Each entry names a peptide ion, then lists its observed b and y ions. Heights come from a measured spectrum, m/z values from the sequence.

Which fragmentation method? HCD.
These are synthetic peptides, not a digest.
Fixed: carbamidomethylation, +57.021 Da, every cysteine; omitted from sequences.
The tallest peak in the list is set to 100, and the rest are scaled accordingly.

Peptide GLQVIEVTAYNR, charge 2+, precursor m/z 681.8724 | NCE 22
171.113 <11> (b2)
175.119 <4> (y1)
289.162 <11> (y2)
299.171 <79> (b3)
398.240 <73> (b4)
452.225 <26> (y3)
511.324 <41> (b5)
523.262 <36> (y4)
596.820 <27> (y10 2+)
624.310 <59> (y5)
640.366 <23> (b6)
653.362 <2> (y11 2+)
723.378 <44> (y6)
739.435 <22> (b7)
840.483 <12> (b8)
852.421 <100> (y7)
911.520 <4> (b9)
965.505 <80> (y8)
1064.573 <37> (y9)
1074.583 <3> (b10)
1192.632 <2> (y10)

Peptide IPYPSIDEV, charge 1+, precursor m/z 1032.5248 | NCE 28
211.144 <8> (b2)
362.156 <2> (y3)
374.207 <7> (b3)
471.260 <3> (b4)
475.240 <3> (y4)
558.292 <10> (b5)
562.272 <2> (y5)
659.325 <100> (y6)
671.376 <10> (b6)
786.403 <18> (b7)
822.388 <21> (y7)
915.446 <12> (b8)
919.441 <28> (y8)

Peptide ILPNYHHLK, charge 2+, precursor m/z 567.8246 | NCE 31
147.113 <4> (y1)
227.175 <11> (b2)
260.197 <3> (y2)
397.256 <7> (y3)
406.214 <3> (y6 2+)
454.741 <100> (y7 2+)
511.283 <8> (y8 2+)
534.315 <5> (y4)
697.378 <7> (y5)
811.421 <9> (y6)
908.474 <51> (y7)

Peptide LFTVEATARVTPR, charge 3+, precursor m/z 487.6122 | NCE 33
175.119 <3> (y1)
261.160 <7> (b2)
272.172 <2> (y2)
362.207 <2> (b3)
373.219 <1> (y3)
436.259 <11> (y8 2+)
472.288 <1> (y4)
500.780 <19> (y9 2+)
550.315 <21> (y10 2+)
600.838 <100> (y11 2+)
674.373 <25> (y12 2+)

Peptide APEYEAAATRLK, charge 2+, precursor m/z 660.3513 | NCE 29
147.113 <26> (y1)
169.097 <21> (b2)
260.197 <6> (y2)
298.140 <30> (b3)
365.732 <3> (y7 2+)
416.298 <7> (y3)
461.203 <9> (b4)
511.785 <12> (y9 2+)
517.346 <12> (y4)
530.757 <7> (b10 2+)
576.306 <17> (y10 2+)
587.299 <7> (b11 2+)
588.383 <25> (y5)
590.246 <19> (b5)
624.833 <100> (y11 2+)
659.420 <37> (y6)
661.283 <11> (b6)
730.457 <49> (y7)
732.320 <3> (b7)
859.500 <45> (y8)
1022.563 <38> (y9)
1060.506 <5> (b10)
1151.605 <29> (y10)
1173.590 <4> (b11)

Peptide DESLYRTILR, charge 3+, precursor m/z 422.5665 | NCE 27
175.119 <3> (y1)
245.077 <9> (b2)
288.203 <3> (y2)
329.722 <4> (y5 2+)
332.109 <1> (b3)
411.253 <14> (y6 2+)
467.795 <14> (y7 2+)
511.311 <100> (y8 2+)
575.833 <6> (y9 2+)

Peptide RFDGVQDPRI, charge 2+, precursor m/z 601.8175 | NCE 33
385.256 <100> (y3)
419.204 <11> (b3)
575.294 <1> (b5)
703.352 <2> (b6)
784.431 <1> (y7)
818.379 <78> (b7)

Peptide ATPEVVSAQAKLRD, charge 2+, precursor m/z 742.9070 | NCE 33
173.092 <5> (b2)
290.146 <3> (y2)
399.187 <4> (b4)
403.230 <3> (y3)
444.749 <2> (y8 2+)
494.283 <3> (y9 2+)
498.256 <4> (b5)
531.325 <4> (y4)
543.817 <10> (y10 2+)
597.324 <2> (b6)
602.362 <5> (y5)
608.338 <3> (y11 2+)
656.865 <100> (y12 2+)
707.388 <5> (y13 2+)
730.421 <8> (y6)
801.458 <11> (y7)
888.490 <36> (y8)
987.558 <33> (y9)
1086.627 <15> (y10)
1215.669 <6> (y11)
1312.722 <10> (y12)

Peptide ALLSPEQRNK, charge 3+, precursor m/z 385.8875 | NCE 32
147.113 <7> (y1)
185.128 <15> (b2)
261.156 <2> (y2)
337.683 <2> (y5 2+)
386.209 <100> (y6 2+)
417.257 <2> (y3)
429.725 <40> (y7 2+)
486.267 <5> (y8 2+)
545.315 <28> (y4)
674.358 <30> (y5)
771.411 <41> (y6)
858.443 <10> (y7)

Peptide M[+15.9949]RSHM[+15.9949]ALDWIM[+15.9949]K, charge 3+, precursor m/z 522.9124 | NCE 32
147.113 <25> (y1)
264.621 <59> (b4 2+)
294.148 <52> (y2)
304.144 <2> (b2)
338.139 <97> (b5 2+)
373.657 <75> (b6 2+)
391.176 <4> (b3)
407.232 <14> (y3)
411.215 <3> (y6 2+)
430.199 <12> (b7 2+)
487.713 <100> (b8 2+)
520.251 <4> (y8 2+)
528.235 <83> (b4)
580.752 <43> (b9 2+)
593.312 <23> (y4)
637.294 <8> (b10 2+)
675.270 <3> (b5)
708.339 <34> (y5)
710.347 <2> (y11 2+)
710.812 <2> (b11 2+)
746.307 <4> (b6)
821.423 <19> (y6)
859.391 <3> (b7)
892.460 <16> (y7)
974.418 <12> (b8)
1039.495 <2> (y8)
1160.498 <3> (b9)

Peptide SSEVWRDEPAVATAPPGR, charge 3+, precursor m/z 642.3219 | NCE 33
175.071 <5> (b2)
175.119 <6> (y1)
213.627 <20> (y4 2+)
249.145 <1> (y5 2+)
304.114 <10> (b3)
329.193 <11> (y3)
403.182 <4> (b4)
426.246 <100> (y4)
495.220 <4> (b8 2+)
497.283 <29> (y5)
543.746 <8> (b9 2+)
579.265 <16> (b10 2+)
598.331 <51> (y6)
628.799 <5> (b11 2+)
668.852 <3> (y13 2+)
669.368 <55> (y7)
745.363 <2> (b6)
761.892 <8> (y14 2+)
768.436 <14> (y8)
811.426 <8> (y15 2+)
839.473 <5> (y9)
860.390 <6> (b7)
875.947 <4> (y16 2+)
936.526 <2> (y10)
989.432 <31> (b8)
1157.522 <47> (b10)
1256.591 <9> (b11)
1327.628 <4> (b12)

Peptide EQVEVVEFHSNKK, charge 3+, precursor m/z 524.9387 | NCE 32
147.113 <24> (y1)
258.108 <32> (b2)
275.208 <7> (y2)
307.174 <8> (y5 2+)
357.177 <3> (b3)
380.709 <22> (y6 2+)
389.251 <8> (y3)
445.230 <33> (y7 2+)
476.283 <30> (y4)
494.764 <99> (y8 2+)
544.298 <100> (y9 2+)
585.288 <3> (b5)
608.820 <95> (y10 2+)
613.342 <30> (y5)
658.354 <67> (y11 2+)
760.410 <34> (y6)
889.453 <41> (y7)
988.521 <30> (y8)
1087.589 <12> (y9)
1216.632 <3> (y10)